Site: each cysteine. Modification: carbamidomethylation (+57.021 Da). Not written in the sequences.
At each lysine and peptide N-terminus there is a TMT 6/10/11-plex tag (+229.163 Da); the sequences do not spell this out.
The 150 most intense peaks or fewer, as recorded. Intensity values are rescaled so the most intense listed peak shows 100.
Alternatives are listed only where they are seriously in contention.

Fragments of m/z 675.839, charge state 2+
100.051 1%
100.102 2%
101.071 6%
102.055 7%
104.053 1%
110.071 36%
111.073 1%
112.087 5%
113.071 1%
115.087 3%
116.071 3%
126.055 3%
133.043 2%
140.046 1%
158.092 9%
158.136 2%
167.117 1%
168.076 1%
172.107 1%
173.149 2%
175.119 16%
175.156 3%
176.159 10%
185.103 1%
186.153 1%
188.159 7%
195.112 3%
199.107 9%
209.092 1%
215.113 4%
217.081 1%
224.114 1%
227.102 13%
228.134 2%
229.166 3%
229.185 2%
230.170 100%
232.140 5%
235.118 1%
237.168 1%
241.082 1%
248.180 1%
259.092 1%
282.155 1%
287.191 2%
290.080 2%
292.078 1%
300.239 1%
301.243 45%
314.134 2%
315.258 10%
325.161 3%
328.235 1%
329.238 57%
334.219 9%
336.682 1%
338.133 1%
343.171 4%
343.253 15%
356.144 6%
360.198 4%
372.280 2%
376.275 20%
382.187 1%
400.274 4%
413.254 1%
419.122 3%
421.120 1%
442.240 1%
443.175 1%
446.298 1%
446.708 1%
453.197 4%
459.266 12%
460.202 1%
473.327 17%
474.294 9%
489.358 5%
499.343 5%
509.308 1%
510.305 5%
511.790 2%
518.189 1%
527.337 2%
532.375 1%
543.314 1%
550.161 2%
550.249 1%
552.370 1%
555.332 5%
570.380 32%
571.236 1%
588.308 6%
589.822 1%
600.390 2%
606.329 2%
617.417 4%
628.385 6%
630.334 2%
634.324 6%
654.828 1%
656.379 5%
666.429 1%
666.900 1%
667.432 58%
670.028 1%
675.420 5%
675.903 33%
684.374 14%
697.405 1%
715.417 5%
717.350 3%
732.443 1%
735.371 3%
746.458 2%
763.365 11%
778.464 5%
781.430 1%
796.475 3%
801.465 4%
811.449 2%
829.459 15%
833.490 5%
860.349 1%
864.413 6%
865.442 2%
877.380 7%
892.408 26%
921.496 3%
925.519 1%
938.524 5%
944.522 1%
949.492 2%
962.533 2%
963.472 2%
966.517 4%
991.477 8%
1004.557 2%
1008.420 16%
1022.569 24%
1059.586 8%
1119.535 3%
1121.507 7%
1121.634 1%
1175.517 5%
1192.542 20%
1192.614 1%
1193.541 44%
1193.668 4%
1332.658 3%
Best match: LMCEEVQGR (prob. 0.99)
Elemental formula: C52[13C]4H96N15[15N]O18S2
Monoisotopic mass: 1349.6634 Da
Bonds covered: 8 of 8
Protein match: Small ribosomal subunit protein eS1 (v1g242621, A7S3J7)
Residues: 85-93
Measured neutral mass: 1349.663 Da
What each peak is:
230.17	tag ion
892.41	b5
1008.42	y8
175.12	y1
343.25	b1
459.27	y4
763.37	b4
315.26	a1
474.29	b2
158.09	y1-NH3
991.48	b6
102.06	imm(E)
877.38	y7
864.41	a5
588.31	y5
634.32	b3
101.07	imm(Q)
232.14	y2
112.09	imm(R-NH3)
215.11	y2-NH3
360.20	y3
343.17	y3-NH3
1119.54	b7
717.35	y6
735.37	a4
606.33	a3
133.04	imm(C(cam))
442.24	y4-NH3
446.30	a2
860.35	y7-NH3
104.05	imm(M)

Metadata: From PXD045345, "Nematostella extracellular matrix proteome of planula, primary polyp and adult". Sample: Nematostella vectensis. Experimental condition: material: decellularized mesoglea (extracellular matrix). Digestion enzyme: trypsin. These spectra were measured on Q Exactive.